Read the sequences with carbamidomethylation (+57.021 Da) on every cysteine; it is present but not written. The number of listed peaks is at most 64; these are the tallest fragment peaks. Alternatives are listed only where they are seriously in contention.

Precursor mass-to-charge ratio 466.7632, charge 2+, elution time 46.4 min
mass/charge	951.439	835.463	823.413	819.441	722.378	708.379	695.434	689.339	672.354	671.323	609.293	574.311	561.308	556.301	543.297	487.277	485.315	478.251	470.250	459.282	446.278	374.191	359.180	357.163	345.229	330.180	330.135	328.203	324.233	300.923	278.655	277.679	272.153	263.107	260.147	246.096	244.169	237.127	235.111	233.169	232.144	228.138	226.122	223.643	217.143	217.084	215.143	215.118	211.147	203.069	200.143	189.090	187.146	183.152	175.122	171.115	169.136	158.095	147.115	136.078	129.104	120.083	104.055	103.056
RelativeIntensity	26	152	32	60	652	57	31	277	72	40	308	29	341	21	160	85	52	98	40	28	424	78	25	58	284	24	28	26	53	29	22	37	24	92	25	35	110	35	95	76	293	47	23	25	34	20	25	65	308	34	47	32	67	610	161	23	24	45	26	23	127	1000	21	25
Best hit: IFDVDVPK - more likely than not, 70%
Peak assignments:
| m/z | ion |
|---|---|
| 120.083 | Imm-F |
| 129.104 | y1-18 |
| 147.115 | y1 |
| 233.169 | a2 |
| 244.169 | y2 |
| 330.135 | int(DVD) |
| 672.354 | y6 |
| 819.441 | y7 |
Probably co-isolated: KMNLSDFDTLGR/3 at m/z 466.24, with y1 175.122, y2 232.144, b2 260.147, y3 345.229, b3 374.191, y4 446.278, b4 487.277, y5 561.308, b5 574.311, b6 689.339, y6 708.379, b8 951.439

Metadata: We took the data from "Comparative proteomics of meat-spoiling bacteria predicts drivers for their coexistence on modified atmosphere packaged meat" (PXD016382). Conditions of this sample: material: bacterial cells; medium: meat simulation medium; time: exponential growth phase. The protease used was trypsin. Which instrument and fragmentation? Q Exactive HF-X and HCD.